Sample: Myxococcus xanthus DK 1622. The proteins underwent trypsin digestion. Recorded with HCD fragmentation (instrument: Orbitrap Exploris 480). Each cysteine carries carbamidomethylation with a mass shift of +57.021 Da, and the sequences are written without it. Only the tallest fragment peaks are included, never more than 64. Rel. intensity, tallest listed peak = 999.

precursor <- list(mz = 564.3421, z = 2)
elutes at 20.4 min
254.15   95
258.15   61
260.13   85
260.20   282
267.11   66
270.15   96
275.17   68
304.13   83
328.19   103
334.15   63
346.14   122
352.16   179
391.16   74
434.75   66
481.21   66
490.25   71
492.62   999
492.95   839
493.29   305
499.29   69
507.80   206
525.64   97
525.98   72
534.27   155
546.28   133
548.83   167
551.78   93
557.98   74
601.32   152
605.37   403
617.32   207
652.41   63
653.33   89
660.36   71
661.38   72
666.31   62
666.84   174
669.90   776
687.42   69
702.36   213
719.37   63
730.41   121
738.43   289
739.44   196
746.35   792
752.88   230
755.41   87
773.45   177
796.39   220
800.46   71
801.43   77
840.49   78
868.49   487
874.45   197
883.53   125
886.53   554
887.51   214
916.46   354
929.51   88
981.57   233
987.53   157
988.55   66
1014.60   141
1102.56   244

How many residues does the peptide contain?
Number of residues: 9.

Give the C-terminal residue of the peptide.
K, that is, lysine.

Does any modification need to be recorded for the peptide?
Modifications to report: none.

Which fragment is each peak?
260.20 = y2; 434.75 = b7²⁺; 499.29 = y8-NH3²⁺; 507.80 = y8²⁺; 660.36 = y5; 739.44 = b6; 773.45 = y6; 840.49 = a7; 868.49 = b7; 886.53 = y7; 981.57 = b8; 1014.60 = y8

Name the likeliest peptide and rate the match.
IQILRDELK
Match confidence: 99%
Close rivals: n/a
Probable co-eluting peptide: VSTAMVDLKPDMQQK/3 at m/z 564.29, with 275.17 = y2; 534.27 = y4; 746.35 = y6; 874.45 = y7; 987.53 = y8; 1102.56 = y9